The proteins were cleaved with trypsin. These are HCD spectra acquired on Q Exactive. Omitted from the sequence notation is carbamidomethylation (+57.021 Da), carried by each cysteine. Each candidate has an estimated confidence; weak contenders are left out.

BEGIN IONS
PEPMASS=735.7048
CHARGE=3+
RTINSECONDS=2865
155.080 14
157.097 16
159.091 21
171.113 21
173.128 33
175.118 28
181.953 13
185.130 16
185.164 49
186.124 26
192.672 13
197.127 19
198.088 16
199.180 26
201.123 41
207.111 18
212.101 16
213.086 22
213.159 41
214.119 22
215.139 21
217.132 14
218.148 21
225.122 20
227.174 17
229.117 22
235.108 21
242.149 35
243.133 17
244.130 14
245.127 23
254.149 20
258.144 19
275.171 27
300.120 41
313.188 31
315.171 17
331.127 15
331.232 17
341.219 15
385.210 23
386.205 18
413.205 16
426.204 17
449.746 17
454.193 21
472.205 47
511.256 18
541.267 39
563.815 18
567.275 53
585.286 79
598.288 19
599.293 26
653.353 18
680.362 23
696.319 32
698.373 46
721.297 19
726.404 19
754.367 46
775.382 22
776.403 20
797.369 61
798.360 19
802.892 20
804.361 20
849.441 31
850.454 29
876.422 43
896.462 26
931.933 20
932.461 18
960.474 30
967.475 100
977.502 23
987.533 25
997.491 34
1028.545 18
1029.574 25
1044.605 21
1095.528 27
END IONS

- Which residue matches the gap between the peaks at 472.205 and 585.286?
  Spacing 113.081 -> leucine or isoleucine (L/I), residue mass 113.084.

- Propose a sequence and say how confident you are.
  1. N[+0.9840]GVEALIPSDLQGLTEYEQK | fairly confident

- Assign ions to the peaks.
  a3 (244.130); y2-17 (258.144); y2 (275.171); internal PSD (300.120); y3-18 (386.205); internal IPSD (413.205); b5-18 (454.193); b5 (472.205); y4 (567.275); b6 (585.286); b7-18 (680.362); y5 (696.319); b7 (698.373); y13^2+ (754.367); y6 (797.369); y8 (967.475); b10 (997.491); y9 (1095.528)

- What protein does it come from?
  malate dehydrogenase (LOC104227965, A0A1U7WVE0, Nicotiana sylvestris), residues 395 to 414.